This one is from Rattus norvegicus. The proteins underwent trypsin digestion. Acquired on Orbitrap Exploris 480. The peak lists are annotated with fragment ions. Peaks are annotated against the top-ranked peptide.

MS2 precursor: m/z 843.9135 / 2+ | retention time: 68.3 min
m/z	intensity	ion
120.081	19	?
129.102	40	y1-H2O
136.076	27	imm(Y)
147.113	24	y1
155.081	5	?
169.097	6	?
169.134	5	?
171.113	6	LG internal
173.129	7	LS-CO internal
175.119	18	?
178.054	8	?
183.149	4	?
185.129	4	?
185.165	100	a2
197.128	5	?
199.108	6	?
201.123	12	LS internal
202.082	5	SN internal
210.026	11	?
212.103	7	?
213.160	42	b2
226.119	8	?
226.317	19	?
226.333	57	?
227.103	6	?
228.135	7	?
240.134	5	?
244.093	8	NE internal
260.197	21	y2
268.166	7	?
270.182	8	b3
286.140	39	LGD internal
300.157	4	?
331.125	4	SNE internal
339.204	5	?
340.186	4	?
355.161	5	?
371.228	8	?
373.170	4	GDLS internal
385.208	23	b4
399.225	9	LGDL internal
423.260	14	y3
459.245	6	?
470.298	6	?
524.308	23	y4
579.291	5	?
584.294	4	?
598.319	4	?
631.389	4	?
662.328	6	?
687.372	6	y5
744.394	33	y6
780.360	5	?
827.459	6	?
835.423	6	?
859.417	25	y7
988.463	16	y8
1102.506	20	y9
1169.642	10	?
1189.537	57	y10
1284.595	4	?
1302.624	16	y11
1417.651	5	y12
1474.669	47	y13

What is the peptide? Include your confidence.
VLGDLSNEDGYTYLK
Confidence: very strong, 99%

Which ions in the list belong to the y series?
y1, y2, y3, y4, y5, y6, y7, y8, y9, y10, y11, y12 and y13.

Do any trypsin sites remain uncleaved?
Missed cleavages: none.

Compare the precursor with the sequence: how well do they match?
The calculated m/z comes out at 843.9147, for an error of -1.4 ppm.

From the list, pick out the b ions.
b2, b3 and b4.